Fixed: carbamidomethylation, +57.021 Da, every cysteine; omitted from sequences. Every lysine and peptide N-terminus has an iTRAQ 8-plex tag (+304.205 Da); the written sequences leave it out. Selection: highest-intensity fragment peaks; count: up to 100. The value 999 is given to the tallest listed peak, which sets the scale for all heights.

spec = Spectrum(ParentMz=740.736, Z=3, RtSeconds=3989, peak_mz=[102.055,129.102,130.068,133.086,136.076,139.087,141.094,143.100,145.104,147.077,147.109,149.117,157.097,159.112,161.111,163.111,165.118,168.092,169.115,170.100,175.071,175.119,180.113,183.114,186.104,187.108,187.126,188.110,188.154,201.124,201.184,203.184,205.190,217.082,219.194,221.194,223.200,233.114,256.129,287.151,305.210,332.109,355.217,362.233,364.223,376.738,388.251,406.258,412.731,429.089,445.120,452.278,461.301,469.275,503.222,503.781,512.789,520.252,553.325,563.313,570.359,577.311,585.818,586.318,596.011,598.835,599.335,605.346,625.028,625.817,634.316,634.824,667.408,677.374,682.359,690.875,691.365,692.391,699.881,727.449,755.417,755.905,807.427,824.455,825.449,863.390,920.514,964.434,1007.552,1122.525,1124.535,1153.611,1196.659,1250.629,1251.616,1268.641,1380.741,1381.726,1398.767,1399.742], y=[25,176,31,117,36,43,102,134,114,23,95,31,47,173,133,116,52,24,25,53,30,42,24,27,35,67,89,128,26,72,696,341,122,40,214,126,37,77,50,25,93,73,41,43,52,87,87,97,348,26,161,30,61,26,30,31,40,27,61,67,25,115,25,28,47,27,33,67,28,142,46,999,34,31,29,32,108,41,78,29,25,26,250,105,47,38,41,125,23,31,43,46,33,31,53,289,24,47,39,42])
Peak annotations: {"y2 +VD": 233.11, "b1 +T": 406.26, "b2 +F": 553.33, "b3^2 +R": 355.22, "b4 +D": 824.46, "b4^2": 412.73, "b5^2 +I": 469.28, "b6^2 +S": 512.79, "b7 +E": 1153.61, "b7^2": 577.31, "b8 +D": 1268.64, "b8^2": 634.82, "b9 +L": 1381.73, "b9^2": 691.37, "b4-17": 807.43, "b5-17": 920.51, "b6-17": 1007.55, "b6-18^2": 503.78, "b8-18": 1250.63, "b8-17": 1251.62, "b8-18^2": 625.82, "b9-18^2": 682.36, "internal SED": 332.11, "Imm-E": 102.06, "intact tag": 305.21, "b4 M+1": 825.45}
Peptide candidates:
1. TFRDISEDLKSSVD: 99%
Chemical formula: C82[13C]14H158N24[15N]2O33; Calculated mass: 2219.1895 Da; Matched intensity: 38%; Bonds covered: 10 of 13; Neutral mass: 2219.186 Da; Order not shown by the fragments: K10-S12, V13-D14

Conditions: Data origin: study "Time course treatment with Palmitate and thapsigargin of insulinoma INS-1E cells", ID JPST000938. The sample analysed here came from Rattus rattus. Sample details: material: INS-1E insulinoma cells; strain: INS-1E. Protein cleavage by trypsin. Instrument and fragmentation method: LTQ Orbitrap Velos, HCD.